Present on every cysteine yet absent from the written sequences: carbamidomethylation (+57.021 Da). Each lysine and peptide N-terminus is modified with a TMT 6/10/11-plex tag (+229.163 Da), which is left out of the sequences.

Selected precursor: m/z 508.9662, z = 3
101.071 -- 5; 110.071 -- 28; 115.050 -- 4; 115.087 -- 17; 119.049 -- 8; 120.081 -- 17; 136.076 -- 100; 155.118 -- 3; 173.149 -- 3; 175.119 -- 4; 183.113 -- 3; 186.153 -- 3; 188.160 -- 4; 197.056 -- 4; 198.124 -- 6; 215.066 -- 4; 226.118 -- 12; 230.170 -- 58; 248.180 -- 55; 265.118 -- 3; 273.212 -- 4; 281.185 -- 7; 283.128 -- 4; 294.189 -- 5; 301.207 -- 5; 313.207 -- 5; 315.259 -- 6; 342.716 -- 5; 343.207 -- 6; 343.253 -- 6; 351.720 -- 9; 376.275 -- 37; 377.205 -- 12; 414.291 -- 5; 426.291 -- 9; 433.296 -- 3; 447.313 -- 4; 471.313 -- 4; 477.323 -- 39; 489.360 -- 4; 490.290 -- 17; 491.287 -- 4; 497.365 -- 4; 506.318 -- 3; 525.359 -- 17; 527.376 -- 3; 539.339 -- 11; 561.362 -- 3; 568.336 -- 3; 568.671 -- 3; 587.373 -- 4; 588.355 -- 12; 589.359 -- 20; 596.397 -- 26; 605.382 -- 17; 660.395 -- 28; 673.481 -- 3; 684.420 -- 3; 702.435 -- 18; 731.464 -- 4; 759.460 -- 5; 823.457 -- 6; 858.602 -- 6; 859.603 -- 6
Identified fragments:
376.28  y1+ +K
477.32  y2+ +T
605.38  y3+ +Q
702.44  y4+ +P
351.72  y4++
377.21  b1+ +M(ox)
490.29  b2+ +L
589.36  b3+ +V
660.40  b4+ +A
823.46  b5+ +Y
587.37  y3-H2O+
588.36  y3-NH3+
294.19  y3-H2O++
684.42  y4-H2O+
342.72  y4-H2O++
343.21  y4-NH3++
426.29  b2-CH4SO+
525.36  b3-CH4SO+
596.40  b4-CH4SO+
759.46  b5-CH4SO+
561.36  a3+
198.12  PQ-CO internal
226.12  PQ internal
101.07  immonium Q
136.08  immonium Y
230.17  tag ion
Plausible peptides:
- M(ox)LVAYPQTK (99%)
Modifications: oxidation on M1
Formula: C64[13C]8H119N13[15N]2O18S
Calculated monoisotopic mass: 1523.8787 Da
Mass error: -1.3 ppm
Bonds covered: 8 of 8
From protein: Hemoglobin subunit alpha-B (LOC109201896, A0A669CMU2)
Protein positions: 176-184
Observed mass: 1523.877 Da
Residues whose order the peaks leave open: none

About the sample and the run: organism=Oreochromis niloticus niloticus. Conditions of this sample: fraction: 10. The protease used was trypsin. Acquired on Q Exactive with HCD.